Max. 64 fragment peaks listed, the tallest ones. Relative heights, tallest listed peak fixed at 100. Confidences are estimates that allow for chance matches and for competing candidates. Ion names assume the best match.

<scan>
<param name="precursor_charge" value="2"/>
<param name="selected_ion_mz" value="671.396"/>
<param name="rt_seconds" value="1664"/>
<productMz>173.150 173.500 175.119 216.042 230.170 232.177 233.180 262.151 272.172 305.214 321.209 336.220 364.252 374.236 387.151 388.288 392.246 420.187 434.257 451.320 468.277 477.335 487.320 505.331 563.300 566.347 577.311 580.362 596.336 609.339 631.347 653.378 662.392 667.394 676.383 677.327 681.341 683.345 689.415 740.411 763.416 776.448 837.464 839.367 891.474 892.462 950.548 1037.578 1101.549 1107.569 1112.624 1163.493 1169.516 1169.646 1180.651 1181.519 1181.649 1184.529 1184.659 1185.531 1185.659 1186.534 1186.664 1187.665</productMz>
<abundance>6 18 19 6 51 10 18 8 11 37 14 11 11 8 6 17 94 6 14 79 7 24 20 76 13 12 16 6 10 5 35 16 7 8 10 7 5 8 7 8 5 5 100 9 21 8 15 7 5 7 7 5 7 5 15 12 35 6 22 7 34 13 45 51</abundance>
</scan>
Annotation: 451.32 -> y1; 566.35 -> y2; 653.38 -> y3; 740.41 -> y4; 837.46 -> y5; 950.55 -> y6; 392.25 -> b1; 505.33 -> b2; 689.42 -> b4; 776.45 -> b5; 891.47 -> b6; 487.32 -> b2-H2O; 364.25 -> a1; 477.34 -> a2; 662.39 -> p-H2O++; 387.15 -> PSSD internal; 305.21 -> tag ion
Interpretation: [TMTpro]-SLPSSDK[TMTpro] [99%]
PTMs: a TMTpro tag on the N-terminus and a TMTpro tag on K7 | Bond coverage: 6 of 6 | Neutral mass: 1340.777 Da | Residues the ladder does not order: none

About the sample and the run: organism=Rattus norvegicus. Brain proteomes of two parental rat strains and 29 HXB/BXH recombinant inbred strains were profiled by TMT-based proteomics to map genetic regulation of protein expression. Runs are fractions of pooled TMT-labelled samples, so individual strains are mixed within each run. The sample: material: whole brain. The digest was prepared with trypsin. Acquired on Orbitrap Fusion with HCD.